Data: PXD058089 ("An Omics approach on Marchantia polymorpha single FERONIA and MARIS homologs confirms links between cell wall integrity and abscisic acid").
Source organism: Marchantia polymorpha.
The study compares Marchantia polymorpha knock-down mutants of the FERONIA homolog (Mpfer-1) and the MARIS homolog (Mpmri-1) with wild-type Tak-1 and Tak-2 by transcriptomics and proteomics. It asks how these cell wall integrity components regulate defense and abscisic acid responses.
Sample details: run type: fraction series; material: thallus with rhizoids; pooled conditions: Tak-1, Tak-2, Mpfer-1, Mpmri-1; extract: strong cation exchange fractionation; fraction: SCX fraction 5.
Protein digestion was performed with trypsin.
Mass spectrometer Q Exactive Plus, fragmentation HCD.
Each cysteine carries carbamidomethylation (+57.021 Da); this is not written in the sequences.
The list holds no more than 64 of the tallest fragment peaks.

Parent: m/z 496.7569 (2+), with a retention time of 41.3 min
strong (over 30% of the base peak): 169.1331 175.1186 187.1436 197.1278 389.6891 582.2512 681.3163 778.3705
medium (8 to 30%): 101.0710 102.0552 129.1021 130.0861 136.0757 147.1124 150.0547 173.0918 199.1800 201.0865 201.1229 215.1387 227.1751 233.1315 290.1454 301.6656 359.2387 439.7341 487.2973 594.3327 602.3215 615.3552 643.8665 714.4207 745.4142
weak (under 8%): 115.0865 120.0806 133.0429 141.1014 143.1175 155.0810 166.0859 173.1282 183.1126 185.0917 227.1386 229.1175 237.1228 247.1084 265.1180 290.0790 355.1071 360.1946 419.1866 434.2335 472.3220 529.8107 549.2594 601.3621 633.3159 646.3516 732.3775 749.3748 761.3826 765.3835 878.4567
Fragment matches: 175.1186 -> y1; 290.1454 -> y2; 419.1866 -> y3; 582.2512 -> y4; 681.3163 -> y5; 778.3705 -> y6; 389.6891 -> y6++; 215.1387 -> b2; 197.1278 -> b2-H2O; 187.1436 -> a2; 102.0552 -> imm(E); 136.0757 -> imm(Y)
Top candidate: TLPVYEDR (0.99)
Monoisotopic mass: 991.4975 Da
Error: +1.8 ppm
Share of listed intensity explained: 53%
Bonds covered: 6 of 7
Precursor neutral mass: 991.499 Da
Residues the ladder does not order: T1-L2